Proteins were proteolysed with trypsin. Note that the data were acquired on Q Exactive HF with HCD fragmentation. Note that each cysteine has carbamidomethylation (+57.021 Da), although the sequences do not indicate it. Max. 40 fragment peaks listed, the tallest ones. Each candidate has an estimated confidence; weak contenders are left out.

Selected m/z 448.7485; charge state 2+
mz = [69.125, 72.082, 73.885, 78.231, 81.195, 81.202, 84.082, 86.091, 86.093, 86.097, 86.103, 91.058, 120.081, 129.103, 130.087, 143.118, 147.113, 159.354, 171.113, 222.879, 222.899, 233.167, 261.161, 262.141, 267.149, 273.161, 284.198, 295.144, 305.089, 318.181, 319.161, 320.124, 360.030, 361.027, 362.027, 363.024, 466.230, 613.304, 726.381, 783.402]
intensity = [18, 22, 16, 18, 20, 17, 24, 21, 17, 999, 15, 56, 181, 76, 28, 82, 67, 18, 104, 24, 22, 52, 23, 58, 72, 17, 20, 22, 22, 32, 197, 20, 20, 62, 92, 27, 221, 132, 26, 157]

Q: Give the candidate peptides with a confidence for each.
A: LGLFFGDK (near certain, 99%)

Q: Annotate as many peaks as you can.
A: K-NH3 immonium 84.082; L/I immonium 86.097; F immonium 120.081; y1-H2O 129.103; y1-NH3 130.087; a2 143.118; y1 147.113; b2 171.113; int LF-CO 233.167; int LF 261.161; y2 262.141; int FF-CO 267.149; b3 284.198; int FF 295.144; int GLF 318.181; y3 319.161; int FGD 320.124; y4 466.230; y5 613.304; y6 726.381; y7 783.402

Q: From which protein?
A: PCI domain-containing protein (SMACR_06143, A0A8S8ZEF2), residues 185 to 192.

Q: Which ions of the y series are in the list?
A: y1, y2, y3, y4, y5, y6 and y7.

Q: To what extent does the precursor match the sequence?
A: The theoretical m/z is 448.7475, which gives an error of +2.3 ppm.